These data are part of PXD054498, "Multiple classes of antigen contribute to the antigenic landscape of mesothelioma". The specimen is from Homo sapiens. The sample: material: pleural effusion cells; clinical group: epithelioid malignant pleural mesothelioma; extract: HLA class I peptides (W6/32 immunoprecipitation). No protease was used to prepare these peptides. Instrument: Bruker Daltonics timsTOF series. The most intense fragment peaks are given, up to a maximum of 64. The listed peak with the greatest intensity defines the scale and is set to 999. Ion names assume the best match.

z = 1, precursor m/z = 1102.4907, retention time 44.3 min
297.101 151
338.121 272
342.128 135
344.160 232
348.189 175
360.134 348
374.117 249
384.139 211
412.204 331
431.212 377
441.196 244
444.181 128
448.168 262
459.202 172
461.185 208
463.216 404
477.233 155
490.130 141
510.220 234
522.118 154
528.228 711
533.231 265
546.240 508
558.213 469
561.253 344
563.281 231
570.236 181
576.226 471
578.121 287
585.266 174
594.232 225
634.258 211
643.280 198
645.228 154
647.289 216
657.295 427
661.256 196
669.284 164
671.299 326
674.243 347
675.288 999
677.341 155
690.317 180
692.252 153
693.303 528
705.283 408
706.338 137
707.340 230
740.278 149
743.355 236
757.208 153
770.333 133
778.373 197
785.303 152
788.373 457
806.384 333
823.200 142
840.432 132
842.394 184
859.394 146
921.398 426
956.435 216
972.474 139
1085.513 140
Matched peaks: 297.101 = y2+, 348.189 = internal SFL, 360.134 = b3+, 431.212 = a4+, 441.196 = b4-H2O+, 459.202 = b4+, 463.216 = internal EVSF, 528.228 = b5-H2O+, 546.240 = b5+, 675.288 = b6-H2O+, 693.303 = b6+, 743.355 = y6+, 788.373 = b7-H2O+, 806.384 = b7+, 921.398 = b8+
Possible peptides:
1) ETEVSFLDY (near certain, 99%)
Mass error: -2.9 ppm | Intensity explained: 36% | Cleavages seen: 6 of 8 | Organism: Homo sapiens | Measured neutral mass: 1101.483 Da | Residues whose order the peaks leave open: E1-E3